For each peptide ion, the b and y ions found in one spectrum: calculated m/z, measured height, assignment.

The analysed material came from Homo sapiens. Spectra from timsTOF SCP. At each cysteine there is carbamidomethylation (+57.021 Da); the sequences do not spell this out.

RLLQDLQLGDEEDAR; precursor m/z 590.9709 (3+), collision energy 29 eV
313.685,100 b5 2+;
619.268,75 y5;
626.362,59 b5;
734.295,54 y6;
739.446,31 b6;
791.317,32 y7;
867.505,15 b7;
904.401,38 y8

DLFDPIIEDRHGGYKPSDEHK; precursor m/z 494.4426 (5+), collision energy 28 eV
356.667,86 y6 2+;
413.214,92 y3;
491.214,56 b4;
588.266,60 b5;
712.326,100 y6;
827.882,98 y14 2+;
884.424,45 y15 2+;
940.966,55 y16 2+;
1060.506,42 y9

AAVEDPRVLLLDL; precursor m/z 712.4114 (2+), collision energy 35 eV
242.150,60 b3;
247.129,76 y2;
360.213,78 y3;
371.193,62 b4;
473.297,76 y4;
486.219,84 b5;
586.381,54 y5;
739.373,91 b7;
838.442,31 b8;
841.551,39 y7;
938.603,100 y8;
951.526,53 b9;
1053.630,42 y9;
1064.610,69 b10;
1177.694,70 b11;
1182.673,51 y10

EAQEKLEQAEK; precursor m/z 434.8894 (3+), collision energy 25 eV
347.193,56 y3;
423.240,100 y7 2+;
475.251,52 y4;
487.761,54 y8 2+;
551.791,86 y9 2+;
586.283,63 b5;
587.309,57 y10 2+;
604.294,77 y5;
699.367,40 b6;
717.378,83 y6

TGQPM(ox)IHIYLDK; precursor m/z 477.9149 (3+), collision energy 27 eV
262.140,89 y2;
375.224,39 y3;
524.778,51 y8 2+;
538.287,79 y4;
573.305,100 y9 2+;
643.316,68 b11 2+;
651.371,55 y5;
788.430,42 y6;
901.514,44 y7;
1145.602,21 y9

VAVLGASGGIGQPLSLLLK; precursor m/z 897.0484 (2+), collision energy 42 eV
260.197,92 y2;
373.281,100 y3;
383.265,97 b4;
440.287,87 b5;
511.324,73 b6;
573.397,54 y5;
598.356,87 b7;
655.377,70 b8;
686.481,60 y6;
712.399,63 b9;
783.534,71 y7;
825.483,38 b10;
882.504,75 b11;
911.592,57 y8;
968.614,74 y9;
1010.563,22 b12;
1195.741,49 y12;
1282.773,70 y13;
1353.810,9 y14;
1410.832,33 y15;
1523.916,37 y16

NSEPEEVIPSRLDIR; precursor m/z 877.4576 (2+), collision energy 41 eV
288.203,100 y2;
403.230,42 y3;
686.263,35 b6;
759.447,29 y6;
785.331,33 b7;
856.500,33 y7;
898.415,15 b8;
1466.712,12 b13

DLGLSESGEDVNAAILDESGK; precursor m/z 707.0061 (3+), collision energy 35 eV
229.118,54 b2;
268.122,23 y5 2+;
286.140,42 b3;
291.166,41 y3;
381.206,40 y7 2+;
399.224,44 b4;
420.209,38 y4;
486.256,60 b5;
509.264,44 y10 2+;
535.236,90 y5;
615.298,35 b6;
616.312,16 y12 2+;
648.320,100 y6;
680.833,33 y13 2+;
702.330,32 b7;
759.352,54 b8;
761.404,35 y7;
832.441,52 y8;
888.395,16 b9;
903.478,39 y9;
1003.421,24 b10;
1017.521,16 y10;
1102.490,58 b11;
1216.533,36 b12;
1231.616,28 y12;
1358.607,42 b14

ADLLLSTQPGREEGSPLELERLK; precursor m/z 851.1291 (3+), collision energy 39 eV
300.155,97 b3;
413.239,67 b4;
416.298,86 y3;
499.306,94 y8 2+;
526.324,89 b5;
571.332,85 y10 2+;
613.356,61 b6;
641.344,74 b12 2+;
658.425,30 y5;
714.403,33 b7;
734.376,84 b14 2+;
777.892,82 b15 2+;
778.426,85 y13 2+;
787.467,45 y6;
826.418,61 b16 2+;
842.462,96 b8;
855.463,100 y15 2+;
900.551,58 y7;
947.481,60 b18 2+;
970.016,81 y17 2+;
997.604,37 y8;
1013.532,95 y18 2+;
1070.074,60 y19 2+;
1126.616,96 y20 2+;
1152.637,23 b11;
1281.680,45 b12;
1410.722,49 b13

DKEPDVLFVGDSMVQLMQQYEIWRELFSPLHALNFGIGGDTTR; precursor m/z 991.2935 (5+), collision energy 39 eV
472.740,80 b8 2+;
522.274,66 b9 2+;
606.284,89 y6;
651.814,88 b12 2+;
717.334,100 b13 2+;
766.869,91 b14 2+;
797.404,79 b7;
828.429,37 y16 2+;
830.898,92 b15 2+;
944.472,64 b8;
1043.541,21 b9;
1162.551,71 b20 2+;
1215.589,31 b11;
1227.072,45 b21 2+;
1433.662,36 b13;
1532.730,11 b14

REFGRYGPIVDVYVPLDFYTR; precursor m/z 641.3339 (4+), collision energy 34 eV
276.167,21 y2;
286.151,14 b2;
433.219,12 b3;
433.717,21 b7 2+;
439.230,18 y3;
456.235,28 y7 2+;
482.243,19 b8 2+;
505.769,21 y8 2+;
538.785,24 b9 2+;
586.298,43 y4;
587.301,23 y9 2+;
588.320,2 b10 2+;
636.835,4 y10 2+;
645.833,87 b11 2+;
646.342,55 b5;
695.367,62 b12 2+;
701.325,35 y5;
776.899,85 b13 2+;
814.409,21 y6;
826.433,18 b14 2+;
866.427,12 b7;
911.462,100 y7;
989.015,20 b17 2+;
1010.531,10 y8